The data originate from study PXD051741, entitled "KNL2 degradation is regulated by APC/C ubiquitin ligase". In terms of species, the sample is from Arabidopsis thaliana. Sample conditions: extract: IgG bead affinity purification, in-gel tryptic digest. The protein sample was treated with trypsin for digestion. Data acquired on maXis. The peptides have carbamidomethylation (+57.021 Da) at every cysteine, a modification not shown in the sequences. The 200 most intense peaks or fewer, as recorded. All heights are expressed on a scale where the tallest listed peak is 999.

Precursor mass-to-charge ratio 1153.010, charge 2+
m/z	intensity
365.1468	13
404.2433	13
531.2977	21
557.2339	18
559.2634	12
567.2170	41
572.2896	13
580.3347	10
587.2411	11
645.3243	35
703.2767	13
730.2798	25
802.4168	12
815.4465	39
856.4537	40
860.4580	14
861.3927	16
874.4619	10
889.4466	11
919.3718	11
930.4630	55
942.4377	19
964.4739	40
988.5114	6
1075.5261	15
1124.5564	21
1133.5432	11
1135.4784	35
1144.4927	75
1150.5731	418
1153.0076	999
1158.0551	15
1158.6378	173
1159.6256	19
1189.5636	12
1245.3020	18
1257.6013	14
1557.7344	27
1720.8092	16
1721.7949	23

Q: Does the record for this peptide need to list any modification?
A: No, nothing to report.

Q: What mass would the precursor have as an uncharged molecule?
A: 2304.005 Da; that is (m/z − 1.00728) times 2.

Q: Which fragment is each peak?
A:
mz,ion
531.2977,y4
645.3243,y5
815.4465,y7
930.4630,y8
572.2896,y10²⁺
1257.6013,y11
1557.7344,y14
1720.8092,y15
942.4377,y16²⁺
919.3718,b8
567.2170,b5-H2O
730.2798,b6-H2O
1144.4927,parent-NH3²⁺
365.1468,int(NSY)

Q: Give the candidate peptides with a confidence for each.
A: GNSYYYGNENNVDGLNELNR
Confidence: 0.99
Also possible: none